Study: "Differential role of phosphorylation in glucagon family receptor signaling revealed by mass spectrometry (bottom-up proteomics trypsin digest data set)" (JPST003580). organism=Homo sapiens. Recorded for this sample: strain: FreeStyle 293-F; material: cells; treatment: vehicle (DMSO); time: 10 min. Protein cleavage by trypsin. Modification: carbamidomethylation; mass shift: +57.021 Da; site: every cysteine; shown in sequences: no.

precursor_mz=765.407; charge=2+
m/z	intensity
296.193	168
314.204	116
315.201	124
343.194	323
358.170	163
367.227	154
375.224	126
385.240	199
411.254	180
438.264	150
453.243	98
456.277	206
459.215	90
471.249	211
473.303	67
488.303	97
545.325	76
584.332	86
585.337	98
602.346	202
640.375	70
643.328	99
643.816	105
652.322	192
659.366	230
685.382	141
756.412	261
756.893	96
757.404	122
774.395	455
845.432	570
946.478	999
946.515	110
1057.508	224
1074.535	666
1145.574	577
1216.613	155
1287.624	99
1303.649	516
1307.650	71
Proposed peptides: {"ILSAAQTADGGGLVEK": 0.99}
Formula: C65H112N18O24
Share of listed intensity explained: 85%
Source protein: Exportin-5 (XPO5, Q9HAV4)
Organism: Homo sapiens
Measured neutral mass: 1528.799 Da
Specificity: one end was not made by the enzyme
Residues whose order the peaks leave open: V14-K16
Peak assignments:
| m/z | ion |
|---|---|
| 375.22 | y3 +VEK |
| 488.30 | y4 +L |
| 545.33 | y5 +G |
| 602.35 | y6 +G |
| 659.37 | y7 +G |
| 774.40 | y8 +D |
| 845.43 | y9 +A |
| 946.48 | y10 +T |
| 1074.54 | y11 +Q |
| 1145.57 | y12 +A |
| 1216.61 | y13 +A |
| 1303.65 | y14 +S |
| 652.32 | y14(2+) |
| 314.20 | b3 +ILS |
| 385.24 | b4 +A |
| 456.28 | b5 +A |
| 584.33 | b6 +Q |
| 685.38 | b7 +T |
| 756.41 | b8 +A |
| 1057.51 | y11-NH3 |
| 643.33 | y14-H2O(2+) |
| 643.82 | y14-NH3(2+) |
| 296.19 | b3-H2O |
| 367.23 | b4-H2O |
| 438.26 | b5-H2O |
| 756.89 | precursor-NH3(2+) |
| 343.19 | int(LSAA) |
| 358.17 | int(SAAQ) |